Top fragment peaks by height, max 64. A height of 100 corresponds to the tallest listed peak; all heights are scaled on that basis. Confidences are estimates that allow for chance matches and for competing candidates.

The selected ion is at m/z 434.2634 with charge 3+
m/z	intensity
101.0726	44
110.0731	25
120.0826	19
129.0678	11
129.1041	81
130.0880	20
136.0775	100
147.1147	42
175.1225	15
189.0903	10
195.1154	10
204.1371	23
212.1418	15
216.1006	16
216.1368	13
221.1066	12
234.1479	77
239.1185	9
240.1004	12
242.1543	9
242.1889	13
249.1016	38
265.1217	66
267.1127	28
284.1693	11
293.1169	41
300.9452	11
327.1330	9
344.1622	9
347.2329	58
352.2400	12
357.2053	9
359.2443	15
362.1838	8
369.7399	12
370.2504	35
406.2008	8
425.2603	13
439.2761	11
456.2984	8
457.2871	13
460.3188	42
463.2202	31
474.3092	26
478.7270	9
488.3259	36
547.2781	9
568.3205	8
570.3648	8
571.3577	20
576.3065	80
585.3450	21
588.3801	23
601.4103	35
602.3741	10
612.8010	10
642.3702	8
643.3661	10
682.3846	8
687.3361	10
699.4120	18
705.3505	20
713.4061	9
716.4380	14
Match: KLQSQQQILSK
Conf.: high, 99%
Precursor error: +13.3 ppm; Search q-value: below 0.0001; Source protein: Uncharacterized protein (C122C_0292, A0A9Q3XSN0); Taxon: Leuconostoc gasicomitatum; Order not fixed by the main ion series: K1-L2
Fragment ions:
101.0726,imm. Q
129.1041,y(1)-H2O+
130.0880,y(1)-NH3+
147.1147,y(1)+
216.1368,y(2)-H2O+
234.1479,y(2)+
242.1889,b(2)+
284.1693,b(5)-H2O++
344.1622,internal-QSQ
347.2329,y(3)+
352.2400,b(3)-H2O+
357.2053,b(6)++
370.2504,b(3)+
439.2761,b(4)-H2O+
457.2871,b(4)+
460.3188,y(4)+
568.3205,b(5)-NH3+
570.3648,y(5)-H2O+
571.3577,y(5)-NH3+
585.3450,b(5)+
588.3801,y(5)+
699.4120,y(6)-NH3+
713.4061,b(6)+
716.4380,y(6)+
Likely also present: YELGSDGK (2+), giving y(2)+ 204.1371, b(2)+ 293.1169, b(3)+ 406.2008, y(5)+ 463.2202, y(6)+ 576.3065, y(7)+ 705.3505

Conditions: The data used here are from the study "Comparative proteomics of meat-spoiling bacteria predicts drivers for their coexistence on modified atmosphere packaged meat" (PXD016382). Sample conditions: material: bacterial cells; medium: meat simulation medium; time: exponential growth phase. Digest: trypsin. The mass spectrometer used was Q Exactive HF-X, with HCD as the fragmentation method.